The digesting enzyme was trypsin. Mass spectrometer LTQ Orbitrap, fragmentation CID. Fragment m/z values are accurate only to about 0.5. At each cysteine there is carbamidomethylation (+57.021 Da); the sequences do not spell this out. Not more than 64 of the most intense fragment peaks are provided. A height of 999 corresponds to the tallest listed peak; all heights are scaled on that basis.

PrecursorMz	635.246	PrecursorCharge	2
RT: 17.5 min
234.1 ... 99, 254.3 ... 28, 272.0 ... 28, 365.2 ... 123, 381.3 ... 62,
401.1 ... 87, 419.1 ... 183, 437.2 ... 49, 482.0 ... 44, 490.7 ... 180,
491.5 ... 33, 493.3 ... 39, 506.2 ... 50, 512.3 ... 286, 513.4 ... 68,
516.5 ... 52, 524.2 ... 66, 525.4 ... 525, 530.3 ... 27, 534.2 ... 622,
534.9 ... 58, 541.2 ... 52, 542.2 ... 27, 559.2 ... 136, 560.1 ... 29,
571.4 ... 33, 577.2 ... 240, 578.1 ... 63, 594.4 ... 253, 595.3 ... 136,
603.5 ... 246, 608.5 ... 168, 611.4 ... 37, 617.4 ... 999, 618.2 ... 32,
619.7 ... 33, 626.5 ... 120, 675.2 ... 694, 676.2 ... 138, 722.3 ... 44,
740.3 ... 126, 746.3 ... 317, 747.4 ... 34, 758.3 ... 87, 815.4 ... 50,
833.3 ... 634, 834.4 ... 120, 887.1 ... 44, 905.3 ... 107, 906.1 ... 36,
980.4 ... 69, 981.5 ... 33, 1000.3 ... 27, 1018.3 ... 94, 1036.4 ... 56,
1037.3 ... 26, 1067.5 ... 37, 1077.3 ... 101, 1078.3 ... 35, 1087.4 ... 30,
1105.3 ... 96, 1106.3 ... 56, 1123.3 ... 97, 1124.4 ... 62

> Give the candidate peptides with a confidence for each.
DSSM[Oxidation]SAYM[Oxidation]MSK
Probability correct: 95%

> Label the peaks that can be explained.
234.1	y2
272.0	b3-H2O
365.2	y3
419.1	b4-H2O
437.2	b4
490.7	y8^2+
506.2	b5-H2O
512.3	y4
513.4	y4 iso1
524.2	b5
525.4	y9-H2O^2+
534.2	y9^2+
577.2	b6-H2O
578.1	b6-H2O iso1
626.5	precursor-H2O^2+
675.2	y5
676.2	y5 iso1
740.3	b7-H2O
746.3	y6
747.4	y6 iso1
758.3	b7
815.4	y7-H2O
833.3	y7
834.4	y7 iso1
905.3	b8
980.4	y8
981.5	y8 iso1
1018.3	b9-H2O
1036.4	b9
1037.3	b9 iso1
1067.5	y9
1105.3	b10-H2O
1106.3	b10-H2O iso1
1123.3	b10
1124.4	b10 iso1

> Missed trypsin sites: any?
Count: 0.

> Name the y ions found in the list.
y2, y3, y4, y5, y6, y7, y8 and y9.